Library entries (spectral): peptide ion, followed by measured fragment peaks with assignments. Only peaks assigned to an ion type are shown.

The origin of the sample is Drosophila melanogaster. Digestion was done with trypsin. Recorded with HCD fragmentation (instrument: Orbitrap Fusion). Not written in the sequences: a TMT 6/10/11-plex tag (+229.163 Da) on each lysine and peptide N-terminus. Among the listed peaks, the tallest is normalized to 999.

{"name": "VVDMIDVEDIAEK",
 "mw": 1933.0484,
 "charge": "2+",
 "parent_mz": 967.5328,
 "data": {"215.10": [17, "internal-VD"], "229.12": [61, "internal-ID"], "230.17": [999, "whole tag"], "247.07": [15, "internal-DM"], "301.24": [243, "a1"], "329.24": [497, "b1"], "344.14": [29, "internal-DVE"], "346.14": [25, "internal-VDM"], "358.16": [46, "internal-EDI"], "376.27": [439, "y1"], "400.31": [42, "a2"], "428.31": [185, "b2"], "459.17": [17, "internal-DVED"], "475.18": [28, "internal-DMID"], "505.32": [202, "y2"], "543.33": [793, "b3"], "576.35": [288, "y3"], "646.38": [49, "a4"], "674.37": [333, "b4"], "689.44": [345, "y4"], "759.46": [57, "a5"], "787.46": [164, "b5"], "804.46": [149, "y5"], "902.48": [531, "b6"], "933.51": [126, "y6"], "958.53": [37, "precursor-H2O++"], "1001.55": [106, "b7"], "1032.58": [168, "y7"], "1130.59": [65, "b8"], "1147.60": [158, "y8"], "1245.62": [261, "b9"], "1260.69": [66, "y9"], "1358.70": [46, "b10"], "1391.72": [92, "y10"], "1429.74": [44, "b11"], "1506.75": [65, "y11"], "1558.78": [26, "b12"], "1605.83": [82, "y12"]}}
Estimated probability: 0.99